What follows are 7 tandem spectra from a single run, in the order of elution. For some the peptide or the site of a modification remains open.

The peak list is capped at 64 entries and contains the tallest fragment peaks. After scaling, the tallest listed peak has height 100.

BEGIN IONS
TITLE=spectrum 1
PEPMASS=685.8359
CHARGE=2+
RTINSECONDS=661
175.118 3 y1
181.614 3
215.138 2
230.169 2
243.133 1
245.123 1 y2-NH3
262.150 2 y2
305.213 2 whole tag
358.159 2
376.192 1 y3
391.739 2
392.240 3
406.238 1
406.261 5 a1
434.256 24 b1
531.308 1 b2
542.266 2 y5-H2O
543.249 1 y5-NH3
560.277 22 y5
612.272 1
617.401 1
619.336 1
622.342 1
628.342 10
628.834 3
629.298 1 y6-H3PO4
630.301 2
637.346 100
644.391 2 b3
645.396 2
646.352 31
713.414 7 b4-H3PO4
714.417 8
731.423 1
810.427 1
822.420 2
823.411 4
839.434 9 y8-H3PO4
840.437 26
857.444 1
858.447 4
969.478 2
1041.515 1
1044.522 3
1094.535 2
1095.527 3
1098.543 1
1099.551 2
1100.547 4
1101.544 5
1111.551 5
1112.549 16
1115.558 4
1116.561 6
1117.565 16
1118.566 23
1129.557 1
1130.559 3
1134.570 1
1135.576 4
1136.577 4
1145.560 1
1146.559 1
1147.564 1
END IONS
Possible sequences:
* (tmtpro)-EPLS(ph)PSNSR [0.98]

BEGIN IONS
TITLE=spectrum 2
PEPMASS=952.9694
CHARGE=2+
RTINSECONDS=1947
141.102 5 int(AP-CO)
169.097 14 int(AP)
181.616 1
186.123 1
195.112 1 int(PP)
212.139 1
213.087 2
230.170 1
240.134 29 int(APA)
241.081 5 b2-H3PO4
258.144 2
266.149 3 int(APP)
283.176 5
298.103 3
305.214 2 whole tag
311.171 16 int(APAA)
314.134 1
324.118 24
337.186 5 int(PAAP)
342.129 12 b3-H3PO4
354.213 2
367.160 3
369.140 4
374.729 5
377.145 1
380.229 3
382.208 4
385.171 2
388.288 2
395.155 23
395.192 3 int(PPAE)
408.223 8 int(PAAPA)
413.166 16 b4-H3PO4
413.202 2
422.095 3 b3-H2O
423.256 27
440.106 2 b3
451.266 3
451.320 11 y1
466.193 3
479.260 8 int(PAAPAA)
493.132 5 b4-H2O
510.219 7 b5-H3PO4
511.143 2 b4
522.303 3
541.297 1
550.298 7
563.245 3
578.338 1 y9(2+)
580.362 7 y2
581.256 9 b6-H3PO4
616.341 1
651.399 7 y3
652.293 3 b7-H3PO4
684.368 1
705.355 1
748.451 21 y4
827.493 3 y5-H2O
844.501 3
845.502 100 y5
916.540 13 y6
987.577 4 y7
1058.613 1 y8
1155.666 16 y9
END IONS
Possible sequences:
* (ac)-S(ph)ETAPAAPAAAPPAEK(tmtpro) [0.85]
* (ac)-SET(ph)APAAPAAAPPAEK(tmtpro) [0.15]
Localization is not certain.

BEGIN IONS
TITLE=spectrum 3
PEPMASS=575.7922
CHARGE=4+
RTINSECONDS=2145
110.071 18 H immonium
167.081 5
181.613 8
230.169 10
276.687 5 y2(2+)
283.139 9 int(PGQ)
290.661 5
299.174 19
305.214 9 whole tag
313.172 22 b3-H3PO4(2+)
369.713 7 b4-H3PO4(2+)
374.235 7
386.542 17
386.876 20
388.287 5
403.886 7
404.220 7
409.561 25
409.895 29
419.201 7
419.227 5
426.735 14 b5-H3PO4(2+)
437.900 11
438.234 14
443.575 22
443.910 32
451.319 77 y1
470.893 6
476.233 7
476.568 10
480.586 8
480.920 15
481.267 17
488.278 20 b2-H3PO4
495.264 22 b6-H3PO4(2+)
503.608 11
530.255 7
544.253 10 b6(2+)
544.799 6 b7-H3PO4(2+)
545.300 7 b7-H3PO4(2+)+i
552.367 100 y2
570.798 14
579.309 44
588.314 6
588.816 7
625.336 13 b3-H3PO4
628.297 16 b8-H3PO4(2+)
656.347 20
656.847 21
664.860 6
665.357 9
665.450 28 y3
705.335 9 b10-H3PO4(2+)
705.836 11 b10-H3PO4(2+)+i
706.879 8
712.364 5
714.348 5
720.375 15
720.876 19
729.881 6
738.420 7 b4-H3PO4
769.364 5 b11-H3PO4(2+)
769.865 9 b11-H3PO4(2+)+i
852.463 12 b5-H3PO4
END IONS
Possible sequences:
* (tmtpro)-S(ph)NHLNHVS(ph)PGQLTK(tmtpro) [0.99]

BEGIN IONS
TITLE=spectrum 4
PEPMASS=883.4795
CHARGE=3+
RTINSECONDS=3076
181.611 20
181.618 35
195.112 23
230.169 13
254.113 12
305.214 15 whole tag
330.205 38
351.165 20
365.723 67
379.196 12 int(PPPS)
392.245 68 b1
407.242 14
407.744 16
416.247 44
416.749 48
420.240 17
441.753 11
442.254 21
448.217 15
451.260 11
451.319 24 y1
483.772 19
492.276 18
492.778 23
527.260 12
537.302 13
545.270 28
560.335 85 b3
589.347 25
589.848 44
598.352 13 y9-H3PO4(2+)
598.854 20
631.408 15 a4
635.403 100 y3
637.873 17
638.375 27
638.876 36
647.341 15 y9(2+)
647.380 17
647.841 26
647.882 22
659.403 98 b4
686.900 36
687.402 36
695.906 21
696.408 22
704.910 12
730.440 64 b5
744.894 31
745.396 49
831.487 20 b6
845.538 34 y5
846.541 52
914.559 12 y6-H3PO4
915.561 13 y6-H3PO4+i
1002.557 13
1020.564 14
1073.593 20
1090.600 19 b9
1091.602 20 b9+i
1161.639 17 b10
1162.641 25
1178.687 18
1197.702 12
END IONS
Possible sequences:
* (tmtpro)-SPAVATSTAAPPPPSS(ph)PLPSK(tmtpro) [0.95]
* (tmtpro)-SPAVATSTAAPPPPS(ph)SPLPSK(tmtpro) [0.05]
Localization is not certain.

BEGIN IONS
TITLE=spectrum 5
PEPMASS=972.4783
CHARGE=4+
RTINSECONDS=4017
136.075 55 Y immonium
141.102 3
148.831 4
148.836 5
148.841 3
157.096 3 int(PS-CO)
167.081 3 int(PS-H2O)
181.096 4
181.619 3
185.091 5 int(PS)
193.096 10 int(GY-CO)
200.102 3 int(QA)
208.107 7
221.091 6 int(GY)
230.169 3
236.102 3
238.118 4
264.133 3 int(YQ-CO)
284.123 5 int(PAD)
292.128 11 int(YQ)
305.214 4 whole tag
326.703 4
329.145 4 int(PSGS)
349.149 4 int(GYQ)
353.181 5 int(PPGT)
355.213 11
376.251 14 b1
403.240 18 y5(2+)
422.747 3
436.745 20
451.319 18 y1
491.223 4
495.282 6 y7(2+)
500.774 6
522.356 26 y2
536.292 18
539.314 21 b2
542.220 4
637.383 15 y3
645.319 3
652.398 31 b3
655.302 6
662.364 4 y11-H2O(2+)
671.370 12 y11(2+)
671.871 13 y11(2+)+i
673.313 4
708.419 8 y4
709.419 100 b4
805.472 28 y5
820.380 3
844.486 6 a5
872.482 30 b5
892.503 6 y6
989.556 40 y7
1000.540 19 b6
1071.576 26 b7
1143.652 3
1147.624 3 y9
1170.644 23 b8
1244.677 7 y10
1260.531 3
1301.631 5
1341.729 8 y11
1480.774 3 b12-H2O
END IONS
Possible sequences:
* (tmtpro)-AYLGYQAVPSGSSGSLSTSSSSS(ph)PPGTPSPADAK(tmtpro) [0.20]
* (tmtpro)-AYLGYQAVPS(ph)GSSGSLSTSSSSSPPGTPSPADAK(tmtpro) [0.10]
* (tmtpro)-AYLGYQAVPSGS(ph)SGSLSTSSSSSPPGTPSPADAK(tmtpro) [0.10]
* (tmtpro)-AYLGYQAVPSGSSGS(ph)LSTSSSSSPPGTPSPADAK(tmtpro) [0.10]
Localization is not certain.

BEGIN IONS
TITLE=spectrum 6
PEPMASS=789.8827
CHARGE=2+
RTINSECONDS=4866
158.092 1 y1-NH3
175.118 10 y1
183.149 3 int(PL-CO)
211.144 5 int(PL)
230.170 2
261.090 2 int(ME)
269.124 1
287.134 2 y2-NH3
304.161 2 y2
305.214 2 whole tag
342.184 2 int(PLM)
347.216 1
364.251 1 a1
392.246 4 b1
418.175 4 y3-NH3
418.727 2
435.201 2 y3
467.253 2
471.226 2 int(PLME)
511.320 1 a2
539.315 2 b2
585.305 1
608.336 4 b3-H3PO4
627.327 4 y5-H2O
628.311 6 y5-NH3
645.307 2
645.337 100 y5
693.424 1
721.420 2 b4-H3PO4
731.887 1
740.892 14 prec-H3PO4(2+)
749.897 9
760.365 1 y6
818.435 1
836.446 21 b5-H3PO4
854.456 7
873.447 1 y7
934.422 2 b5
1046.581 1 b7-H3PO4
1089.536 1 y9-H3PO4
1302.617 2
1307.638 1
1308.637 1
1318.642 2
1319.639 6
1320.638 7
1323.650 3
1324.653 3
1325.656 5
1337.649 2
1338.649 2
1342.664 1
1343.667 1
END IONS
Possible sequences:
* (tmtpro)-SFS(ph)LDPLMER [0.99]

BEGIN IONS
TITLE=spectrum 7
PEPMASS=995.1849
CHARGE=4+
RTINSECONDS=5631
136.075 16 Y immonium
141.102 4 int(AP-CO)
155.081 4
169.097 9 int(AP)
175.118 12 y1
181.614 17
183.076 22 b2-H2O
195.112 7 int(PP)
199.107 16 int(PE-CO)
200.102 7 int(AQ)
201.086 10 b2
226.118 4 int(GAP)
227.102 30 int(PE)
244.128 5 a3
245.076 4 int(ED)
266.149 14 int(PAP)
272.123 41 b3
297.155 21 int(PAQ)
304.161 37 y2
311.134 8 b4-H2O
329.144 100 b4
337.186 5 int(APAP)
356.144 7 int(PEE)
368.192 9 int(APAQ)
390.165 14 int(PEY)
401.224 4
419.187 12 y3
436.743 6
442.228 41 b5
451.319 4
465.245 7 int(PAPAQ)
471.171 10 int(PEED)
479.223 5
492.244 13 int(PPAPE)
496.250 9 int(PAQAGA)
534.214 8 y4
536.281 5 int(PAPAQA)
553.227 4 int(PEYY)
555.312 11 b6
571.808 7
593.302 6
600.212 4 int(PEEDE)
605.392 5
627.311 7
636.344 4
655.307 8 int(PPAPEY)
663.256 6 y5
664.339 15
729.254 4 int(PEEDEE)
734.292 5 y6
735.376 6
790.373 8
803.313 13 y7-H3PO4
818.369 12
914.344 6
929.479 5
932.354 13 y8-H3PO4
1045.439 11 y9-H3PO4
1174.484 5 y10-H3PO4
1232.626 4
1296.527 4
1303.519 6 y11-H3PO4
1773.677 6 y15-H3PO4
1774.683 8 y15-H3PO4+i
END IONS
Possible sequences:
* (ac)-SAAGLLAPAPAQAGAPPAPEYYPEEDEELES(ph)AEDDER [0.90]

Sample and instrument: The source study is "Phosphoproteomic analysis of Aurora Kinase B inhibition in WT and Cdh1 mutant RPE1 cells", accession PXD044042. The biological source of the sample is Homo sapiens. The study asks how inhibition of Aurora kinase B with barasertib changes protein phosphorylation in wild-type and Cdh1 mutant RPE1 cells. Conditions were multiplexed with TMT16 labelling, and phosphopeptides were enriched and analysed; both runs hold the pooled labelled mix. Experimental condition: strain: RPE1; material: cells; tmt mix: wild type and Cdh1 mutant, barasertib and untreated. The proteins had been digested by trypsin. MS instrument: Orbitrap Eclipse | fragmentation: HCD.